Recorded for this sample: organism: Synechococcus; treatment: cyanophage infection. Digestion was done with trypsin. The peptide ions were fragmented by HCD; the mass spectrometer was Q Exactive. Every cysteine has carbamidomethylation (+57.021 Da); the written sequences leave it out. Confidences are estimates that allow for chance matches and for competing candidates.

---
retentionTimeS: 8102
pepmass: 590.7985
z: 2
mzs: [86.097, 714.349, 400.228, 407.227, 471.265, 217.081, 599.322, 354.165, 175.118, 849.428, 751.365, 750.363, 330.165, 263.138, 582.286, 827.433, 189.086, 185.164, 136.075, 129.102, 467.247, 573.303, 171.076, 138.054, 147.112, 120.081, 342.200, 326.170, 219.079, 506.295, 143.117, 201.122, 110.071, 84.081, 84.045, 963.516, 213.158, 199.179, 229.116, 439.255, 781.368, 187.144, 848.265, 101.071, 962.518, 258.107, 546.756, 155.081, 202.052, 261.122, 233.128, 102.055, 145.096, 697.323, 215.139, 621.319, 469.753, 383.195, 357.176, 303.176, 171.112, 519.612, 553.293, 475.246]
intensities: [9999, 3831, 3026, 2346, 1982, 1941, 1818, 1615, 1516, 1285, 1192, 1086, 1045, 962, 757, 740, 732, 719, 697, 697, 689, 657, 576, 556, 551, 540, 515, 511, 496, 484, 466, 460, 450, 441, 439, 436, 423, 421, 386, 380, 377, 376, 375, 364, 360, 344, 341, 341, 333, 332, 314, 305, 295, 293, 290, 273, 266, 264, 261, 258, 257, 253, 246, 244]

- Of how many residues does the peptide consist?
  It contains 10 residues.

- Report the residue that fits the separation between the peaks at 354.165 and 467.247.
  It works out to 113.082, which fits leucine or isoleucine (L/I) (residue mass 113.084).

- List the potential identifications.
  [-17.0265]-QELLDQAPQR - 99%

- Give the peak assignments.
  86.097 is imm L/I, 714.349 is y6, 400.228 is y3, 471.265 is y4, 599.322 is y5, 354.165 is b3, 175.118 is y1, 827.433 is y7, 467.247 is b4, 342.200 is internal-LLD, 326.170 is a3, 201.122 is internal-LD-CO, 84.045 is a1, 229.116 is internal-LD, 439.255 is a4, 781.368 is b7, 101.071 is imm Q, 102.055 is imm E, 697.323 is y6-NH3, 357.176 is internal-LDQ, 303.176 is y2

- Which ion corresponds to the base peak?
  Ion imm L/I is the peak at m/z 86.097: the immonium ion of leucine or isoleucine.

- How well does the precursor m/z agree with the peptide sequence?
  The theoretical m/z is 590.8015, which gives an error of -5.0 ppm.

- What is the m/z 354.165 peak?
  At m/z 354.165: b3, corresponding to the first 3 residues (QEL), charge 1+.